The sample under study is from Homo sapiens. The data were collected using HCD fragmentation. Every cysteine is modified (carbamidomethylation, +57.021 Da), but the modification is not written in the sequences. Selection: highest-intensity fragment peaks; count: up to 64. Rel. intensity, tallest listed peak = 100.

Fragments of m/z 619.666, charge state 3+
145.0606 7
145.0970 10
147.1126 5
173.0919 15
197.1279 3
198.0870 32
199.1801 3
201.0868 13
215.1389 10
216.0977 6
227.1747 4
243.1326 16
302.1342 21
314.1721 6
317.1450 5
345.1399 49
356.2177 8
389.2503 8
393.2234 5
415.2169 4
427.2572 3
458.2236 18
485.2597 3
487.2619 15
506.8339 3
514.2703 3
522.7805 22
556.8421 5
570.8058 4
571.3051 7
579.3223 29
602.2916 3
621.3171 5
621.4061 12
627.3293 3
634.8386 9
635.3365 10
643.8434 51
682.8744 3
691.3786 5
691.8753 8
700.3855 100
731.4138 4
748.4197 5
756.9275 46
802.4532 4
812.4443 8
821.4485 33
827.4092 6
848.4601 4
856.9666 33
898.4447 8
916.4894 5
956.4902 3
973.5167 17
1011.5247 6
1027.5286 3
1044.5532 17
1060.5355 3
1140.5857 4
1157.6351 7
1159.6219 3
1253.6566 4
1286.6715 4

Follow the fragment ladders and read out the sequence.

The precursor appears at m/z 619.666 with charge 3+; its neutral mass is 1855.976 Da.

y ions in order from the C-terminus, measured from water plus a proton (19.018):
y1 147.1126: +128.0948 = K
y3 389.2503: +242.1377 = tentatively E + L/I, or K + N, order unknown
y 731.4138: +342.1635 = tentatively R + W, order unknown
y 802.4532: +71.0394 = A
y 916.4894: +114.0362 = N
y 973.5167: +57.0273 = G
y 1044.5532: +71.0365 = A
y 1157.6351: +113.0819 = L/I
y 1286.6715: +129.0364 = E
Step from the last y ion to MH+: 570.31 = a gap (residues unknown)

b-ion ladder, read starting at the N-terminus, from a single proton (1.007):
b 145.0606: +144.0533 = tentatively G + S, order unknown
b 216.0977: +71.0371 = A
b 345.1399: +129.0422 = E
b 458.2236: +113.0837 = L/I
b 571.3051: +113.0815 = L/I

That gives [144.0533]AELLELAGNA[342.1635][242.1377]K; these steps do not settle the rest. L stands for leucine or isoleucine, which have the same mass.

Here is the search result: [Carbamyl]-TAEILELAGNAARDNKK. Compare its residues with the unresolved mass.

- [Carbamyl]-T: calculated 144.053, observed 144.0533
- ARD: calculated 342.165, observed 342.1635
- NK: calculated 242.138, observed 242.1377
The peptide's calculated mass is 1855.975 Da.

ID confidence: very high, 99%
Labelled peaks:
y1	147.1126
y3	389.2503
y6	731.4138
y7	802.4532
y8	916.4894
y9	973.5167
y9^2	487.2619
y10	1044.5532
y10^2	522.7805
y11	1157.6351
y11^2	579.3223
y12	1286.6715
y12^2	643.8434
y13^2	700.3855
y14^2	756.9275
y15^2	821.4485
y16^2	856.9666
b1	145.0606
b2	216.0977
b3	345.1399
b4	458.2236
b5	571.3051
y9-NH3	956.4902
y10-NH3	1027.5286
y10-NH3^2	514.2703
y11-NH3^2	570.8058
y12-H2O^2	634.8386
y12-NH3^2	635.3365
y13-H2O^2	691.3786
y13-NH3^2	691.8753
y14-NH3^2	748.4197
y15-H2O^2	812.4443
y16-NH3^2	848.4601
b2-H2O	198.0870
a3	317.1450
internal AE-CO	173.0919
internal IL-CO	199.1801
internal AE	201.0868
internal EI-CO	215.1389
internal IL	227.1747
internal EI	243.1326
internal AEI	314.1721
internal EIL	356.2177
internal AEIL	427.2572
internal EILE	485.2597